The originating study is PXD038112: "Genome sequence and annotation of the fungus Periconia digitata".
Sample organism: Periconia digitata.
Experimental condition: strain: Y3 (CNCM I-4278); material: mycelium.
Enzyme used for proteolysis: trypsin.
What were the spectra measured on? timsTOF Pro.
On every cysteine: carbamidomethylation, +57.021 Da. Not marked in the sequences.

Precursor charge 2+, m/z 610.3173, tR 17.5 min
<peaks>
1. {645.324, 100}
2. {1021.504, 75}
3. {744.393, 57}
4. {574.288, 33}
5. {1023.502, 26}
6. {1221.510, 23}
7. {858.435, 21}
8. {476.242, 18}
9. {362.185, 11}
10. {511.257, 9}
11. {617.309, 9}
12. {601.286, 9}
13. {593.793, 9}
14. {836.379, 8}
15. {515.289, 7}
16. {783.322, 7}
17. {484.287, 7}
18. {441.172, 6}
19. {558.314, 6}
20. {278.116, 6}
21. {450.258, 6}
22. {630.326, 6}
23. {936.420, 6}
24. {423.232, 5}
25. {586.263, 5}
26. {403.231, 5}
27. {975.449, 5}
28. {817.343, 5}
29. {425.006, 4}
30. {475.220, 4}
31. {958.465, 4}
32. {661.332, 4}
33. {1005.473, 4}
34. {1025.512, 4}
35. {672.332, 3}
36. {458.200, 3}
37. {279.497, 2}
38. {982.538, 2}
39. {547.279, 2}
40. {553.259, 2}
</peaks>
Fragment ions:
475.220: y4
574.288: y5 +V
645.324: y6 +A
744.393: y7 +V
858.435: y8 +N
1021.504: y9 +Y
511.257: y9^2
476.242: b4
458.200: y4-NH3
Proposed peptide: VVYNVAVNDAR, probability 0.99
Mods: none
Chemical formula: C53H86N16O17
Monoisotopic mass: 1218.6357 Da
Mass error: -12.8 ppm
Backbone bonds with an ion: 6 of 10
Organism: Periconia digitata
Neutral mass: 1218.620 Da